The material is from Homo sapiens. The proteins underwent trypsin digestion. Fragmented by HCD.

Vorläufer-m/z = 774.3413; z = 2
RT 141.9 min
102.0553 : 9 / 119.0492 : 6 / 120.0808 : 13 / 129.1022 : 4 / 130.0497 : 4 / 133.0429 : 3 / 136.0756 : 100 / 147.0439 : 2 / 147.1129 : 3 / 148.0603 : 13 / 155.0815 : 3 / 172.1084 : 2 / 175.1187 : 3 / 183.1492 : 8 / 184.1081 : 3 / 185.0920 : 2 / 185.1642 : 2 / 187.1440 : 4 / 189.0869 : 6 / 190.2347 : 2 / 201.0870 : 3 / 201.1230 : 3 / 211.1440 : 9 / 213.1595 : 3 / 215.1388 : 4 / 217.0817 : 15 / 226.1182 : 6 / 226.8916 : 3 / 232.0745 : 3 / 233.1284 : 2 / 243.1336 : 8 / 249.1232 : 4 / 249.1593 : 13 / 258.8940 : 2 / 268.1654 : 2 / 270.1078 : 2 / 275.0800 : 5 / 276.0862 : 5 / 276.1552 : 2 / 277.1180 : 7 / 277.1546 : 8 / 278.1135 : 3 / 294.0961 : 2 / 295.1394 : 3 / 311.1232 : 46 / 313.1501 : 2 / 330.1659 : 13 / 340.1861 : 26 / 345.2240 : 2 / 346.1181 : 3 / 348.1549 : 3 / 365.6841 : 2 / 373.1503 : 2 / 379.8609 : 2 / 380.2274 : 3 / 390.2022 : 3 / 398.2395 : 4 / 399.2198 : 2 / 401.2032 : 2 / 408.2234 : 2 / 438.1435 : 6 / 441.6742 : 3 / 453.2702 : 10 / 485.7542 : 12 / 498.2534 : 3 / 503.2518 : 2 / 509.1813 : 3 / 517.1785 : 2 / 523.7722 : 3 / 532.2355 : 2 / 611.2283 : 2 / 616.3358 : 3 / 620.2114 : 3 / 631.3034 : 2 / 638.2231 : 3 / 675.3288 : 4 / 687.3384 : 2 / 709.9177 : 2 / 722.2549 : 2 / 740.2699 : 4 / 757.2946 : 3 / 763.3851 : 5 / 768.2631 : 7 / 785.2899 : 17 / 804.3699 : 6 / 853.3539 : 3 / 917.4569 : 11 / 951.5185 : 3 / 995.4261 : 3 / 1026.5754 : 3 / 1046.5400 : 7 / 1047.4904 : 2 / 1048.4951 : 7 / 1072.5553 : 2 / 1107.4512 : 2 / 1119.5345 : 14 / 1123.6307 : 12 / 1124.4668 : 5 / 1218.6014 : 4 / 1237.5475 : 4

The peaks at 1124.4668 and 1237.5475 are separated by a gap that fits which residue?
The peaks are 113.0807 apart, matching leucine or isoleucine (L/I) with residue mass 113.0841.

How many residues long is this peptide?
It contains 12 residues.

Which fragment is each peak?
136.0756: imm(Y)
311.1232: y2
340.1861: int(PLE)
785.2899: b6
120.0808: imm(F)
148.0603: y1
453.2702: int(PLEL)
102.0553: imm(E)
277.1180: b2
768.2631: b6-NH3
438.1435: int(C[Carbamidomethyl]NY)
763.3851: y6
1124.4668: b9
249.1232: a2
130.0497: y1-H2O
1237.5475: b10
509.1813: int(AC[Carbamidomethyl]NY)
757.2946: a6
616.3358: int(PLELY)
346.1181: int(AC[Carbamidomethyl]N)
995.4261: b8
348.1549: b3
133.0429: imm(C(cam))
1107.4512: b9-NH3
503.2518: int(YPLE)

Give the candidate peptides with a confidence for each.
1. FEAC[Carbamidomethyl]NYPLELYE	firm, 99%

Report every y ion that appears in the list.
y1, y2 and y6.

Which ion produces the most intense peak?
m/z 136.0756 is due to imm(Y), that is, the immonium ion of tyrosine.